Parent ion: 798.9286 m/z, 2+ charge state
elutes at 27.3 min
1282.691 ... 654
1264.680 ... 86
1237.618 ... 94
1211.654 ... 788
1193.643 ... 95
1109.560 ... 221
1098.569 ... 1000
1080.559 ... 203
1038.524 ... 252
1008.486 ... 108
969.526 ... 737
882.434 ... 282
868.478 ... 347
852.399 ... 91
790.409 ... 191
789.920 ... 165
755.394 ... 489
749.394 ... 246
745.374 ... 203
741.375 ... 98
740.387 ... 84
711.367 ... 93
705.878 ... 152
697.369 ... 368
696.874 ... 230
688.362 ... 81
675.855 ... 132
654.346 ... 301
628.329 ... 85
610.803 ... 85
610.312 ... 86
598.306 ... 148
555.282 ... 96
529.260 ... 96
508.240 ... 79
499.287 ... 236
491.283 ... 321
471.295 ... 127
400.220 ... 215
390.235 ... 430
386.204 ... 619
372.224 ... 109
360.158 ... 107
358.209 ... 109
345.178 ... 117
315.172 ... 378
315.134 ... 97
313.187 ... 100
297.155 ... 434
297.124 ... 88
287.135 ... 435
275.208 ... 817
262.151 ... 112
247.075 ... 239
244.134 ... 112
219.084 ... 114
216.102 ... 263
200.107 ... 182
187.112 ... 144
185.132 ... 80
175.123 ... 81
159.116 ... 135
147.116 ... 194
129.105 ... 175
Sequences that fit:
* VSQALETLTYTN[Deamidated]KK (very strong, 99%)
Calculated mass: 1595.8407 Da | Precursor mass error: +1.2 ppm | Protein match: Large ribosomal subunit protein uL22 (rplV, Q7MYF6) | Measured neutral mass: 1595.843 Da | Residues the ladder does not order: none
Marked peaks:
1282.691 ... 654 "y11"
1264.680 ... 86 "y11-H2O"
1237.618 ... 94 "n/a"
1211.654 ... 788 "y10"
1193.643 ... 95 "y10-H2O"
1109.560 ... 221 "n/a"
1098.569 ... 1000 "y9"
1080.559 ... 203 "y9-H2O"
1038.524 ... 252 "n/a"
1008.486 ... 108 "n/a"
969.526 ... 737 "y8"
882.434 ... 282 "n/a"
868.478 ... 347 "y7"
852.399 ... 91 "n/a"
790.409 ... 191 "precursor-NH3++"
789.920 ... 165 "precursor-H2O++"
755.394 ... 489 "y6"
749.394 ... 246 "y13++"
745.374 ... 203 "n/a"
741.375 ... 98 "n/a"
740.387 ... 84 "y13-H2O++"
711.367 ... 93 "b7-H2O"
705.878 ... 152 "y12++"
697.369 ... 368 "y12-NH3++"
696.874 ... 230 "y12-H2O++"
688.362 ... 81 "n/a"
675.855 ... 132 "n/a"
654.346 ... 301 "y5"
628.329 ... 85 "b6"
610.803 ... 85 "n/a"
610.312 ... 86 "n/a"
598.306 ... 148 "n/a"
555.282 ... 96 "n/a"
529.260 ... 96 "n/a"
508.240 ... 79 "int(YTN[Deamidated]K)"
499.287 ... 236 "b5"
491.283 ... 321 "y4"
471.295 ... 127 "a5"
400.220 ... 215 "int(SQAL)"
390.235 ... 430 "y3"
386.204 ... 619 "b4"
372.224 ... 109 "y3-H2O"
360.158 ... 107 "n/a"
358.209 ... 109 "a4"
345.178 ... 117 "int(TN[Deamidated]K)"
315.172 ... 378 "n/a"
315.134 ... 97 "n/a"
313.187 ... 100 "int(QAL)"
297.155 ... 434 "b3-H2O"
297.124 ... 88 "n/a"
287.135 ... 435 "int(SQA)"
275.208 ... 817 "y2"
262.151 ... 112 "n/a"
247.075 ... 239 "n/a"
244.134 ... 112 "int(N[Deamidated]K)"
219.084 ... 114 "n/a"
216.102 ... 263 "int(SQ)"
200.107 ... 182 "int(QA)"
187.112 ... 144 "n/a"
185.132 ... 80 "int(AL)"
175.123 ... 81 "n/a"
159.116 ... 135 "n/a"
147.116 ... 194 "n/a"
129.105 ... 175 "y1-H2O"

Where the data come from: The sample analysed here came from Photorhabdus laumondii. The study examines how the Hfq-dependent small RNA ArcZ controls specialized metabolite production in entomopathogenic bacteria by base-pairing with the mRNA of the repressor HexA. Label-free proteomics of bacterial cell pellets was used alongside transcriptomics to describe the regulon. Protein cleavage by trypsin. Measurements were performed with Q Exactive as the instrument.